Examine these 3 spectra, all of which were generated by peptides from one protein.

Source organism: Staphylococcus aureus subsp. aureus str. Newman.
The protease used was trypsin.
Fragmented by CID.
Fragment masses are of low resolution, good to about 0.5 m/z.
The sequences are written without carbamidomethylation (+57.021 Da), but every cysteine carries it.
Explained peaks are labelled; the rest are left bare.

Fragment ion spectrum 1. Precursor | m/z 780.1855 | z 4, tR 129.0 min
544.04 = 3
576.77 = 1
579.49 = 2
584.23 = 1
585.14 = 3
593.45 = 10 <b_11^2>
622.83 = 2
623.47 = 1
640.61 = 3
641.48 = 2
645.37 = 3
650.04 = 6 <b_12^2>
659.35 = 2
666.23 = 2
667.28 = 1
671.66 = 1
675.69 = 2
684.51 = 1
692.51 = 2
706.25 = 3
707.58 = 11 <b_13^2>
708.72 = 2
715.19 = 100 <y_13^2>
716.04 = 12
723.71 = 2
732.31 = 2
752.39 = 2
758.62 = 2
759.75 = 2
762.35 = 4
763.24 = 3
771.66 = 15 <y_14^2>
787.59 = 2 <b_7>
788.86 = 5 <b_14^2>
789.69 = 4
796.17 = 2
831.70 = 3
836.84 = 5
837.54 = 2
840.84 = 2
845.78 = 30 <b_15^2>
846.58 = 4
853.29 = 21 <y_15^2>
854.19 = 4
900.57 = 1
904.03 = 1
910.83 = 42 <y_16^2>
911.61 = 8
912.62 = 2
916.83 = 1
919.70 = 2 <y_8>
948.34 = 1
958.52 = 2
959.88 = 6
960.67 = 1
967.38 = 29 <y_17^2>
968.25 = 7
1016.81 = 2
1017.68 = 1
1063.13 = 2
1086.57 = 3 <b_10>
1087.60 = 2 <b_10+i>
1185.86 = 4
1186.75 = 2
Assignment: NKGVQLM[Oxidation]LDAVIDYLPSPLDVKPIIGHR
Estimated confidence: 0.99

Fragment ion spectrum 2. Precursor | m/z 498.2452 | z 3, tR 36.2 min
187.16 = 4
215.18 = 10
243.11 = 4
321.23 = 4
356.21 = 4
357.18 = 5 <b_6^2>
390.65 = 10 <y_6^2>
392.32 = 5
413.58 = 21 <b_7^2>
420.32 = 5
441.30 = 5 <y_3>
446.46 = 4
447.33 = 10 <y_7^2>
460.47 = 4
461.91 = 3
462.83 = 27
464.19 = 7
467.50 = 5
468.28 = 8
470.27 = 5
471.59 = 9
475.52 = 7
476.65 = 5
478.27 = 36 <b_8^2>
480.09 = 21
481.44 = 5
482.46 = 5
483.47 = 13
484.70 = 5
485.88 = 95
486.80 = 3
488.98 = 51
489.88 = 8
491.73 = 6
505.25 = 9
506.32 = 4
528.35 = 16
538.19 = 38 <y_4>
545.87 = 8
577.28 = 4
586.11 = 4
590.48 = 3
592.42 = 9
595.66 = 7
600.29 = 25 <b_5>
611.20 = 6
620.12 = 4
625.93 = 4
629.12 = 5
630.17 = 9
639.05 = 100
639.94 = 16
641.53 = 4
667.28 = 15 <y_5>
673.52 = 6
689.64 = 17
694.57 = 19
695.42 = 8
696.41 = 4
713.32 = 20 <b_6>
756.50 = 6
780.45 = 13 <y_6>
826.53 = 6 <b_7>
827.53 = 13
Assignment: KCDPVILEPM[Oxidation]M[Oxidation]K
Estimated confidence: 0.99

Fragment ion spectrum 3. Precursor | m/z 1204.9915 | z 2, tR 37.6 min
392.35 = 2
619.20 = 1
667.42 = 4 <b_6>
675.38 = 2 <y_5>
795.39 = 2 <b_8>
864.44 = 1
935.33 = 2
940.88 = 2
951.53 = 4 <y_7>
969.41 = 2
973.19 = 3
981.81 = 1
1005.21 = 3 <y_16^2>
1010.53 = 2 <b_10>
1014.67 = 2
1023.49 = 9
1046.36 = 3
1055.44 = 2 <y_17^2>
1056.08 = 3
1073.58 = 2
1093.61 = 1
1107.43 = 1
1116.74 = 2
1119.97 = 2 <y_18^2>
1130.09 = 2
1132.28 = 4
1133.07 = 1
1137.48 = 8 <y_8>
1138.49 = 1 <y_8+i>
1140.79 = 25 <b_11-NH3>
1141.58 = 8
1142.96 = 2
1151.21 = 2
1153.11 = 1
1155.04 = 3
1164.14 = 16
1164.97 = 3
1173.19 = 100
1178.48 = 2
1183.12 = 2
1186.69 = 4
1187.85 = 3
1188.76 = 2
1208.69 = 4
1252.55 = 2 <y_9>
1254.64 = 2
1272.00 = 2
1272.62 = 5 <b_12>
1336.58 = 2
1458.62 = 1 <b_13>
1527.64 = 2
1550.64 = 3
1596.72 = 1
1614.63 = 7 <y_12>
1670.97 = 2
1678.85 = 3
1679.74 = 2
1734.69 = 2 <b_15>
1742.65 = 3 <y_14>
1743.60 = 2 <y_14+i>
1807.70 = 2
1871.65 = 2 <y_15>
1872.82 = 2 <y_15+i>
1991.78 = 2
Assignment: IGETHEGASQM[Oxidation]DWM[Oxidation]EQEQDR
Estimated confidence: 0.99

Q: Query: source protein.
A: Elongation factor G (fusA, A6QEJ9).

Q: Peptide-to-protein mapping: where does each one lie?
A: IGETHEGASQMDWMEQEQDR (40-59), NKGVQLMLDAVIDYLPSPLDVKPIIGHR (264-291), KCDPVILEPMMK (595-606).

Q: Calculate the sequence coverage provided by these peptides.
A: 60 of the 693 residues, or 9%.